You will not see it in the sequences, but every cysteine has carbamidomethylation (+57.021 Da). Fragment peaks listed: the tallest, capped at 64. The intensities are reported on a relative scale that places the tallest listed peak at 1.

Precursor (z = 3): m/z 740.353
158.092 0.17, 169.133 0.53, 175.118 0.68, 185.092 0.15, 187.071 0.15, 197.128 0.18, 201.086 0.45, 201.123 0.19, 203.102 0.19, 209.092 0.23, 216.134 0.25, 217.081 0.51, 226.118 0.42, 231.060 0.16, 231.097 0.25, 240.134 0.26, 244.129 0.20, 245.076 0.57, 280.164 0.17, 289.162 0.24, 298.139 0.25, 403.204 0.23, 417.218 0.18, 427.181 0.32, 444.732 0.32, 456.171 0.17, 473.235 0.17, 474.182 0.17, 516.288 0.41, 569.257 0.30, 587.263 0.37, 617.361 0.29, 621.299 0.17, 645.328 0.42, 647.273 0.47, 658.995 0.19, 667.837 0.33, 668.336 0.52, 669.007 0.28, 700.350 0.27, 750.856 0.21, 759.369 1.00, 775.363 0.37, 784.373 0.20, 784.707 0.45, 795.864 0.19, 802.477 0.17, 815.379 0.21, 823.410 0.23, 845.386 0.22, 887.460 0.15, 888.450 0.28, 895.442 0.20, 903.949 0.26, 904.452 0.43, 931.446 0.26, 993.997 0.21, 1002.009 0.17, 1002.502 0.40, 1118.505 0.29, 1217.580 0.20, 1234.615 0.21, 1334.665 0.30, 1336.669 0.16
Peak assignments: 175.118: y1; 417.218: y3; 647.273: y5; 775.363: y6; 888.450: y7; 444.732: y7^2; 1118.505: y9; 1217.580: y10; 759.369: y13^2; 823.410: y14^2; 931.446: y16^2; 621.299: y16^3; 658.995: y17^3; 245.076: b2; 158.092: y1-NH3; 750.856: y13-NH3^2; 427.181: b4-H2O; 217.081: a2; 473.235: int SEKQ
Matches:
- DEISEKQATVDN[+0.9840]LKDDNQR (70%)
Measured neutral mass: 2218.037 Da

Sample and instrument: Species in the dataset: Homo sapiens and Doryteuthis pealeii. The proteins had been digested by trypsin. Mass spectrometer Orbitrap Exploris 480, fragmentation HCD.